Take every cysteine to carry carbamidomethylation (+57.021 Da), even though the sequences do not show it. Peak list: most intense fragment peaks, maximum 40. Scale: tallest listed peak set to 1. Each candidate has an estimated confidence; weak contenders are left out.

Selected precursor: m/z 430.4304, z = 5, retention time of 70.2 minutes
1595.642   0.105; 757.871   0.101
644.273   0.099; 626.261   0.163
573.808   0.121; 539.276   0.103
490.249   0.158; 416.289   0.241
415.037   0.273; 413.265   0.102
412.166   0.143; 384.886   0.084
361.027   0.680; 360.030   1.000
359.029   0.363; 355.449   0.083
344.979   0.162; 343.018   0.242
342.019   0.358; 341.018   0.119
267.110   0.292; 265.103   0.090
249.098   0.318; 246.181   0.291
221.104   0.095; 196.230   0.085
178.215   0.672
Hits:
1. EHYVDLK(+114.04)DRPFFAGLVK (fairly confident)
Mass error: -0.4 ppm
Explained intensity: 25%
Bond coverage: 5 of 16
Order taken from the database: E1-H2, Y3-D5, L6-F11, F12-A13, G14-L15, V16-K17
Assignments: 246.181 = y2; 249.098 = b2-18; 267.110 = b2; 412.166 = b3-18; 416.289 = y4; 626.261 = b5-18; 644.273 = b5; 757.871 = b11(2+)

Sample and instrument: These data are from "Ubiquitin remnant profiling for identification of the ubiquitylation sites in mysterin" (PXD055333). Organism of origin: Homo sapiens. Experimental condition: strain: HEK293T; material: cells; genotype: mysterin RZ finger mutant (H4509A) overexpression; extract: K-ε-GG ubiquitin remnant peptide enrichment. The protease used was trypsin. Which instrument and fragmentation? Orbitrap Fusion Lumos and HCD.